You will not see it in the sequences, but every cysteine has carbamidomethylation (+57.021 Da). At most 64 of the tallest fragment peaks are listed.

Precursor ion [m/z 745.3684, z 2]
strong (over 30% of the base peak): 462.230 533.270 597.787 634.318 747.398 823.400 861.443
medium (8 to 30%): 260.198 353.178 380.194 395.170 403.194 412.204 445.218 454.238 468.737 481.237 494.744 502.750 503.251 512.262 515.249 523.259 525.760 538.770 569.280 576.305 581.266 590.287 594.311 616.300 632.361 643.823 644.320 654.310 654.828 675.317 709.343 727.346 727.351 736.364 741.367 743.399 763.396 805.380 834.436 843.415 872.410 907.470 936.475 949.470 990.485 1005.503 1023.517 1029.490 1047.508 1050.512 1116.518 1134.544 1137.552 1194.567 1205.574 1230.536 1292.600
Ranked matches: {"[-17.0265]-QAIGSTDAMKEDLK": "firm"}
PTMs: cyclisation to pyroglutamate on the N-terminus; Elemental formula: C62H104N16O24S; Theoretical neutral mass: 1488.7130 Da; Cleavages seen: 8 of 13; Neutral mass: 1488.722 Da; Residues the ladder does not order: Q1-I3, K10-D12, L13-K14
Annotation: 260.198 y_2; 353.178 b_4; 523.259 b_6-H2O; 525.760 y_9²⁺; 569.280 y_10²⁺; 597.787 y_11²⁺; 632.361 y_5; 736.364 parent-H2O²⁺; 763.396 y_6; 834.436 y_7; 949.470 y_8; 1050.512 y_9; 1137.552 y_10; 1194.567 y_11; 1230.536 b_12

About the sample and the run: Proteins were digested with trypsin.